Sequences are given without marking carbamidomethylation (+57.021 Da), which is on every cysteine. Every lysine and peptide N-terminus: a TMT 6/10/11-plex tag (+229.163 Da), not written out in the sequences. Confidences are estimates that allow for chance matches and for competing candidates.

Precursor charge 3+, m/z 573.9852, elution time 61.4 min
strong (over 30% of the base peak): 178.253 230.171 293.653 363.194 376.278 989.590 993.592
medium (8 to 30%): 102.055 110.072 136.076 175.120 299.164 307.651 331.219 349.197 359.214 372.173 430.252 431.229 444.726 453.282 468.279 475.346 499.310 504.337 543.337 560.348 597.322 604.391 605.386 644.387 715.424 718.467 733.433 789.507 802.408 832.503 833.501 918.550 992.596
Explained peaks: y(1) (376.278); y(2) (475.346); y(3) (604.391); y(4) (733.433); y(5) (832.503); b(1) (331.219); b(2) (468.279); b(3) (597.322); b(3)(2+) (299.164); b(4)(2+) (363.194); b(5)(2+) (444.726); y(4)-18 (715.424); immonium E (102.055); immonium H (110.072); immonium Y (136.076); tag ion (230.171)
Match: THEQYVEEVK
Certainty: 0.99
Formula: C71[13C]8H124N16[15N]2O24
Precursor mass error: +5.4 ppm
Share of listed intensity explained: 43%
Protein's organism: Desulfitobacterium hafniense
Measured neutral mass: 1718.934 Da

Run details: Biological source: Desulfitobacterium hafniense DCB-2. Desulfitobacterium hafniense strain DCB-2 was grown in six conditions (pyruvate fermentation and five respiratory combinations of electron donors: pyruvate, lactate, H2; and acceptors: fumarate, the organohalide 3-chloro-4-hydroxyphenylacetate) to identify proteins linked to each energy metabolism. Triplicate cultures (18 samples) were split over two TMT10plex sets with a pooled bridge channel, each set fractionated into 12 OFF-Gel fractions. Experimental condition: strain: DCB-2; material: cells; extract: OFF-Gel peptide fraction; fraction: 03. The enzyme used for digestion was trypsin. Instrument and fragmentation method: Orbitrap Fusion Lumos, HCD.